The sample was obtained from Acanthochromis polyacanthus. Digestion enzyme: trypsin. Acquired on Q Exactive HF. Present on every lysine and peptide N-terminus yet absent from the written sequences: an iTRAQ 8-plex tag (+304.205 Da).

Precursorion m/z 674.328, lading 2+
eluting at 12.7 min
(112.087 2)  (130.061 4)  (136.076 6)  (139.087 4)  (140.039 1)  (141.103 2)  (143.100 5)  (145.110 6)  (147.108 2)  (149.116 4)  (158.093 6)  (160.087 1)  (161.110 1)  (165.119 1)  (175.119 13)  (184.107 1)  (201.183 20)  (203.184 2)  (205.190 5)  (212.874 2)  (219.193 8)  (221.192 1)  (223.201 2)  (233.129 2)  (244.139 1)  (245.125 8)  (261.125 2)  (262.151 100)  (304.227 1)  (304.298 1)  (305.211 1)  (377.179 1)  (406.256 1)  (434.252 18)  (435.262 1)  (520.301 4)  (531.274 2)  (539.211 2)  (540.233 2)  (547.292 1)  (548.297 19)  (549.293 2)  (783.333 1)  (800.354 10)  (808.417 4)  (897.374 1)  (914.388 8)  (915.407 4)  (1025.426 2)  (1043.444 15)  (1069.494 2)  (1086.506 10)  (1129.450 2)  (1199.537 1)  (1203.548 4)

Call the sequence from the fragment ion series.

The uncharged mass of the precursor at m/z 674.328 (2+) is 1346.641 Da.

y-ion ladder, read starting at the C-terminus, from H2O plus a proton (19.018):
y1 175.119: +156.101 = R
y2 262.151: +87.032 = S
y3 377.179: +115.028 = D
y4 540.233: +163.054 = Y
y6 800.354: +260.121 = possibly L/I + M(+15.99), or P + Y (order not shown)
y7 914.388: +114.034 = N
Whole peptide (MH+) minus the last y ion: 433.26 = E with the terminal +304.21

b ions, from the N-terminus, starting at a proton (1.007):
b1 434.252: +433.245 = E with the terminal +304.21
b2 548.297: +114.045 = N
b4 808.417: +260.120 = possibly L/I + M(+15.99), or P + Y (order not shown)
b6 1086.506: +278.089 = possibly D + Y, or F + M, or M + M(+15.99) (order not shown)
From the final b ion to the whole peptide (MH+ minus water): 243.13 = possibly R + S (order not shown)

The steps fix EN[260.120 Da]YDSR, where a mass stands for residues that they leave open.

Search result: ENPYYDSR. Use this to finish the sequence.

260.120: PY, 260.116 by calculation
The whole peptide comes to 1346.641 Da, against 1346.641 measured.

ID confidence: 99%
Marked peaks:
* 262.15 = y2
* 548.30 = b2
* 434.25 = b1
* 175.12 = y1
* 800.35 = y6
* 1086.51 = b6
* 914.39 = y7
* 245.13 = y2-17
* 158.09 = y1-17
* 136.08 = immonium Y
* 808.42 = b4
* 520.30 = a2
* 112.09 = immonium R-17
* 531.27 = b2-17
* 539.21 = internal-PYYD
* 233.13 = internal-PY-28
* 261.13 = internal-PY
* 540.23 = y4
* 1069.49 = b6-17
* 897.37 = y7-17
* 244.14 = y2-18
* 783.33 = y6-17
* 377.18 = y3
* 406.26 = a1
* 305.21 = cleaved tag